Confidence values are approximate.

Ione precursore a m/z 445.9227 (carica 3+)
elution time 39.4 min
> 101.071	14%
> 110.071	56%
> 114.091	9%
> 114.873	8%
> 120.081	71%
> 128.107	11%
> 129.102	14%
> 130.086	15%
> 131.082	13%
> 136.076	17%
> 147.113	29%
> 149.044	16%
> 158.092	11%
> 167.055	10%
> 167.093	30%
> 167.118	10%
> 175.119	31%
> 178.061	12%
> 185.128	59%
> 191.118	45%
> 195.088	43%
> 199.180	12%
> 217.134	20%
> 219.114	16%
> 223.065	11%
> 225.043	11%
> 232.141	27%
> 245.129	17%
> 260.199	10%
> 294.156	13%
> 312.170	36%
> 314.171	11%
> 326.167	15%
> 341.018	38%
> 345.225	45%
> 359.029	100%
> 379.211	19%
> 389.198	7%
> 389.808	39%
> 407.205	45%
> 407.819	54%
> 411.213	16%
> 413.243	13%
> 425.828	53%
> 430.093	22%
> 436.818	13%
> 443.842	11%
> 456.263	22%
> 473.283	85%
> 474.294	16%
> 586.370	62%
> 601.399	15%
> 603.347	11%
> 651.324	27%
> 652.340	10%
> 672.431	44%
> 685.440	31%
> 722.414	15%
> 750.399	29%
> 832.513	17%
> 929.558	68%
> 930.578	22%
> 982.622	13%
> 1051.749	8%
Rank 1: [+42.0106]-AVGHPFVIQLGR
Est. probability: 0.99
PTMs: acetylation on the N-terminus
Calculated mass: 1334.7459 Da
Backbone bonds with an ion: 8 of 11
Species: Homo sapiens
Order not fixed by the main ion series: A1-H4
Identified fragments:
> 101.071	14% "immonium Q"
> 110.071	56% "immonium H"
> 114.091	9% "none"
> 114.873	8% "none"
> 120.081	71% "immonium F"
> 128.107	11% "none"
> 129.102	14% "none"
> 130.086	15% "none"
> 131.082	13% "none"
> 136.076	17% "none"
> 147.113	29% "none"
> 149.044	16% "none"
> 158.092	11% "y1-NH3"
> 167.055	10% "none"
> 167.093	30% "internal-GH-CO"
> 167.118	10% "none"
> 175.119	31% "y1"
> 178.061	12% "none"
> 185.128	59% "a2"
> 191.118	45% "none"
> 195.088	43% "internal-GH"
> 199.180	12% "none"
> 217.134	20% "internal-PF-CO"
> 219.114	16% "none"
> 223.065	11% "none"
> 225.043	11% "none"
> 232.141	27% "y2"
> 245.129	17% "internal-PF"
> 260.199	10% "none"
> 294.156	13% "internal-VGH"
> 312.170	36% "none"
> 314.171	11% "none"
> 326.167	15% "b6++"
> 341.018	38% "none"
> 345.225	45% "y3"
> 359.029	100% "none"
> 379.211	19% "a4"
> 389.198	7% "b4-H2O"
> 389.808	39% "none"
> 407.205	45% "b4"
> 407.819	54% "none"
> 411.213	16% "none"
> 413.243	13% "none"
> 425.828	53% "none"
> 430.093	22% "none"
> 436.818	13% "none"
> 443.842	11% "none"
> 456.263	22% "y4-NH3"
> 473.283	85% "y4"
> 474.294	16% "none"
> 586.370	62% "y5"
> 601.399	15% "none"
> 603.347	11% "y11-NH3++"
> 651.324	27% "b6"
> 652.340	10% "none"
> 672.431	44% "none"
> 685.440	31% "y6"
> 722.414	15% "none"
> 750.399	29% "b7"
> 832.513	17% "y7"
> 929.558	68% "y8"
> 930.578	22% "none"
> 982.622	13% "none"
> 1051.749	8% "none"

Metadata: Material from Homo sapiens was analysed. Protein digestion was performed with trypsin. Fragmentation method: HCD.